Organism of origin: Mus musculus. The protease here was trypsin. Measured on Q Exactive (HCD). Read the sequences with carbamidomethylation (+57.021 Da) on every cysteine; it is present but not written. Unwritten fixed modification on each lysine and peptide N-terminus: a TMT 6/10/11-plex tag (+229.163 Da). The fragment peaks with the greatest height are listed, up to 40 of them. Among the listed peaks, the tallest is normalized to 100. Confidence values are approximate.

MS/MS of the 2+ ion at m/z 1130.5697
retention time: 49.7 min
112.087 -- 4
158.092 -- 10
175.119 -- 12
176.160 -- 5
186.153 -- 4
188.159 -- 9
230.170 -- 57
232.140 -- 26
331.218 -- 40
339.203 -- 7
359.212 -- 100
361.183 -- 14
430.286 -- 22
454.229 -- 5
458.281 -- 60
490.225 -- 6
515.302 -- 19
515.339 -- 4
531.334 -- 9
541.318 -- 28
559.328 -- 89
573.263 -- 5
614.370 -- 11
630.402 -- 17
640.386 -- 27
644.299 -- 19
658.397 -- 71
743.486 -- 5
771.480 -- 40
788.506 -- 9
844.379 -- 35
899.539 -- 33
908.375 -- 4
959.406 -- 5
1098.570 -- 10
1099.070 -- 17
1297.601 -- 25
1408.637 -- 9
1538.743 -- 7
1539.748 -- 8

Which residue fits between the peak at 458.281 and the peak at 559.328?
The residue mass of threonine (T) is 101.048, which matches the gap of 101.047.

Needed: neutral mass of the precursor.
Mass (neutral) 2259.125 Da, computed as (m/z − 1.00728) × 2.

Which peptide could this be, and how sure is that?
EVTVIQPLQDAEAM[Oxidation]EEGR, very high

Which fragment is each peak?
b1: 359.212
b3: 559.328
b4: 658.397
b2: 458.281
whole tag: 230.170
b5: 771.480
a1: 331.218
y8-CH4SO: 844.379
b6: 899.539
b3-H2O: 541.318
b4-H2O: 640.386
y2: 232.140
y12-CH4SO: 1297.601
a2: 430.286
y6-CH4SO: 644.299
prec-CH4SO²⁺+i: 1099.070
a4: 630.402
y3: 361.183
y1: 175.119
prec-CH4SO²⁺: 1098.570
y1-NH3: 158.092
a3: 531.334
y14-CH4SO+i: 1539.748
IQP internal: 339.203
y14-CH4SO: 1538.743
y4: 490.225
a5: 743.486
PLQD internal: 454.229
y5-CH4SO: 573.263
y9-CH4SO: 959.406
imm R-NH3: 112.087
y8: 908.375